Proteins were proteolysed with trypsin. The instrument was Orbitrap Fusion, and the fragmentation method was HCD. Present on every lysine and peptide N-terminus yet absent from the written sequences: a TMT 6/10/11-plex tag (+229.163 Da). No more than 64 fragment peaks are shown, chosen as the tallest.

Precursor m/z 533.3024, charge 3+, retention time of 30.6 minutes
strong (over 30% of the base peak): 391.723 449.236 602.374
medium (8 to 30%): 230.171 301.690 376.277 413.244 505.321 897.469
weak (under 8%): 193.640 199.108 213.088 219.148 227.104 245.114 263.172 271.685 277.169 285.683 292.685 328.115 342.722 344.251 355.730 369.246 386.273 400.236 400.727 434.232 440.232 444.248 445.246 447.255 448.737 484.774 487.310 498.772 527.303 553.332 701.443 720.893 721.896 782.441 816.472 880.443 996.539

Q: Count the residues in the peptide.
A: A total of 10 residues.

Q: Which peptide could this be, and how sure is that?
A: {"RPSPDDVPEK": "99%"}

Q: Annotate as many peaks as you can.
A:
m/z 193.640: b1++
m/z 199.108: PE-CO internal
m/z 213.088: PD internal
m/z 227.104: PE internal
m/z 230.171: whole tag
m/z 277.169: b3-NH3++
m/z 285.683: b3++
m/z 292.685: y3-H2O++
m/z 301.690: y3++
m/z 328.115: PDD internal
m/z 376.277: y1
m/z 386.273: b1
m/z 391.723: b5++
m/z 440.232: b6-H2O++
m/z 449.236: b6++
m/z 487.310: y2-H2O
m/z 498.772: b7++
m/z 505.321: y2
m/z 527.303: p-H2O+++
m/z 553.332: b3-NH3
m/z 602.374: y3
m/z 701.443: y4
m/z 782.441: b5
m/z 816.472: y5
m/z 880.443: b6-NH3
m/z 897.469: b6
m/z 996.539: b7

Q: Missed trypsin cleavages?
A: Missed cleavages: none.